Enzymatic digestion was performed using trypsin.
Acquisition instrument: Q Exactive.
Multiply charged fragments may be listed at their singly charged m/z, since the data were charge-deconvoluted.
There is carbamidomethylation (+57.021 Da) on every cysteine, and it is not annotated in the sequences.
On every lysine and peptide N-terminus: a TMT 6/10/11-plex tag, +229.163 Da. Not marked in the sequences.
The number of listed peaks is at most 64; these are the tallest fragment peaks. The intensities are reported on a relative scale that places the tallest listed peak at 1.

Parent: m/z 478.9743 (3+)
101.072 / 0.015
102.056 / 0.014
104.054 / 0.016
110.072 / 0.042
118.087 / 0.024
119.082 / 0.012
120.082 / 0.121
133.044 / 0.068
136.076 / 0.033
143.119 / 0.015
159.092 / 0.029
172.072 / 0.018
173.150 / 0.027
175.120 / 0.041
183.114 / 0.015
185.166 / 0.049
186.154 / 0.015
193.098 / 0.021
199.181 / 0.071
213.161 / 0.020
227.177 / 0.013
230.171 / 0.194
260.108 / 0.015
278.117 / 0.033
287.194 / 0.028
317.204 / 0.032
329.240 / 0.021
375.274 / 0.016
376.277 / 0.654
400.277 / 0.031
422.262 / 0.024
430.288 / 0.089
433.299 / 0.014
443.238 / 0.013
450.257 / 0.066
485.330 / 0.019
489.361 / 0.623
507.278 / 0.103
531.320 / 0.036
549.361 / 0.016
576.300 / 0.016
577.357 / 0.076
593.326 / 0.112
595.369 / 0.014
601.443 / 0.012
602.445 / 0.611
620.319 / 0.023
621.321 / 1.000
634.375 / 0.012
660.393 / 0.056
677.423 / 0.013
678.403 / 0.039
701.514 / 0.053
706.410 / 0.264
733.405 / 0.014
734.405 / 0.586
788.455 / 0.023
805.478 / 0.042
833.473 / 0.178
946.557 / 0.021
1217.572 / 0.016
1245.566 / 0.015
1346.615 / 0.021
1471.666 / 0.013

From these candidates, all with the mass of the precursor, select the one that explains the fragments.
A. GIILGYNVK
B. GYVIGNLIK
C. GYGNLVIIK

It's C: GYGNLVIIK.

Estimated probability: 95%
Alternative assignments: GYGNIVILK, 5%
Matched peaks (first sequence): {"376.277": "y1", "489.361": "y2", "602.445": "y3", "701.514": "y4", "287.194": "b1", "450.257": "b2", "507.278": "b3", "621.321": "b4", "734.405": "b5", "833.473": "b6", "946.557": "b7", "422.262": "a2", "593.326": "a4", "706.410": "a5", "805.478": "a6", "172.072": "int. GN", "185.166": "int. LV-CO", "199.181": "int. II-CO", "213.161": "int. LV", "227.177": "int. II", "136.076": "immonium Y", "230.171": "tag ion"}